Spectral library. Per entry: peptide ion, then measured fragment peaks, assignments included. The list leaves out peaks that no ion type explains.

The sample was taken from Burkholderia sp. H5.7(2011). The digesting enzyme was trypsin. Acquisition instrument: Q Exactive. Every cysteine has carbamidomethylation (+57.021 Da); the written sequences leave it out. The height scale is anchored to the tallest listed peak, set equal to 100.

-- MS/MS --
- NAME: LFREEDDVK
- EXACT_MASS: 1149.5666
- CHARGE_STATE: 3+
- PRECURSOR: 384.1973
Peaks
84.045   5% [E-H2O immonium]
84.081   30% [K-NH3 immonium]
86.097   100% [L/I immonium]
120.081   22% [F immonium]
129.103   45% [y1-H2O]
130.087   27% [y1-NH3]
147.113   48% [y1]
228.171   6% [y2-H2O]
233.165   8% [a2]
246.182   50% [y2]
304.179   3% [FR internal]
361.205   4% [y3]
445.713   5% [y7++]
519.248   28% [y8++]
562.262   3% [FREE internal]
905.395   4% [b7]
Match confidence: confident, 99%

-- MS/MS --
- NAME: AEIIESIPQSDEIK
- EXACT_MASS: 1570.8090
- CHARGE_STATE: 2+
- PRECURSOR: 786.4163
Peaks
129.103   9% [y1-H2O]
173.092   6% [a2]
199.181   8% [II-CO internal]
201.087   31% [b2]
227.176   7% [II internal]
243.134   6% [EI internal]
314.171   34% [b3]
427.256   7% [b4]
428.179   5% [PQSD internal]
557.219   10% [PQSDE internal]
591.297   6% [y5]
625.324   7% [b6-H2O]
643.326   5% [b6]
670.303   8% [PQSDEI internal]
798.406   5% [y7-H2O]
816.411   100% [y7]
929.497   9% [y8]
1016.527   25% [y9]
1127.560   5% [y10-H2O]
1145.571   28% [y10]
1258.654   13% [y11]
Match confidence: confident, 99%

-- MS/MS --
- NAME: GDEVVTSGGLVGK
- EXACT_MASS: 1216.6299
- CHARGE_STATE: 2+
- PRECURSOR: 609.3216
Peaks
84.081   54% [K-NH3 immonium]
86.097   74% [L/I immonium]
102.055   29% [E immonium]
129.102   82% [y1-H2O]
143.118   45% [GL-CO internal]
147.112   14% [y1]
171.112   25% [GL internal]
173.056   62% [b2]
183.112   9% [VT-H2O internal]
201.123   10% [VT internal]
204.134   44% [y2]
229.119   14% [EV internal]
302.098   100% [b3]
303.203   35% [y3]
373.171   12% [a4]
401.164   36% [b4]
530.326   13% [y6]
617.359   27% [y7]
718.414   98% [y8]
817.475   87% [y9]
Match confidence: confident, 99%

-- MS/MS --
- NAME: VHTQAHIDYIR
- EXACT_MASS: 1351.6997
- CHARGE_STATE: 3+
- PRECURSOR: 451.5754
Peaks
110.072   56% [H immonium]
136.076   17% [Y immonium]
158.093   8% [y1-NH3]
175.119   100% [y1]
230.114   8% [TQ internal]
237.135   21% [b2]
408.722   10% [y6++]
418.552   15% [y10+++]
558.794   13% [y9++]
566.296   34% [y4]
679.380   27% [y5]
816.436   10% [y6]
887.477   12% [y7]
Match confidence: confident, 99%